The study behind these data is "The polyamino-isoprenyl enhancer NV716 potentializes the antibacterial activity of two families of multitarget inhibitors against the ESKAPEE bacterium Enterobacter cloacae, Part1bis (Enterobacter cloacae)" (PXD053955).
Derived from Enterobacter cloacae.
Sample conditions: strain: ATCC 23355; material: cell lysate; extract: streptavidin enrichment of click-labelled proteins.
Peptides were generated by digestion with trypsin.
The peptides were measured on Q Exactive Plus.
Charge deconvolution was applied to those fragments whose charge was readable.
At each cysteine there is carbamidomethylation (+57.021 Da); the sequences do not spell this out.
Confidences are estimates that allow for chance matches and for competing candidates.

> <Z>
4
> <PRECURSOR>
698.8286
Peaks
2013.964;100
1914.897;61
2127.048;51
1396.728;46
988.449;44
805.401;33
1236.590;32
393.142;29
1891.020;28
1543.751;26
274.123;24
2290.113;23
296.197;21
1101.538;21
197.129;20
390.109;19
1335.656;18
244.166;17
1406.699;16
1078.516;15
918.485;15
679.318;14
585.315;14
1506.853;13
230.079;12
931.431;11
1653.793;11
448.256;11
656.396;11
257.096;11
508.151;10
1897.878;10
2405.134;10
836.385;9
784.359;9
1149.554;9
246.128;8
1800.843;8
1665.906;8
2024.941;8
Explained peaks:
ion	m/z
y2 +PK	244.17
y4 +GF	448.26
y5 +H	585.32
y7 +GY	805.40
y8 +L	918.49
y9 +C	1078.52
y10 +A	1149.55
y11 +S	1236.59
y12 +V	1335.66
y13 +A	1406.70
y14 +H	1543.75
y16 +EQ	1800.84
y17 +N	1914.90
y18 +V	2013.96
y19 +I	2127.05
y20 +Y	2290.11
y21 +D	2405.13
b2 +IC	274.12
y15-18	1653.79
y17-17	1897.88
a2	246.13
int ND	230.08
int CND	390.11
int NDY	393.14
Possible sequences: {"ICNDYIVNEQHAVSACLGYHGFPK": 0.99}
Theoretical neutral mass: 2791.2847 Da
Precursor mass error: +0.2 ppm
Matched intensity: 67%
Backbone bonds with an ion: 18 of 23
Source protein: Methionine aminopeptidase (map, A0A7H8U8Z3)
Location: 44-67
Protein's organism: Enterobacter cloacae
Observed mass: 2791.285 Da
Stretches of unproven order: I1-C2, E9-Q10, G18-Y19, G21-F22, P23-K24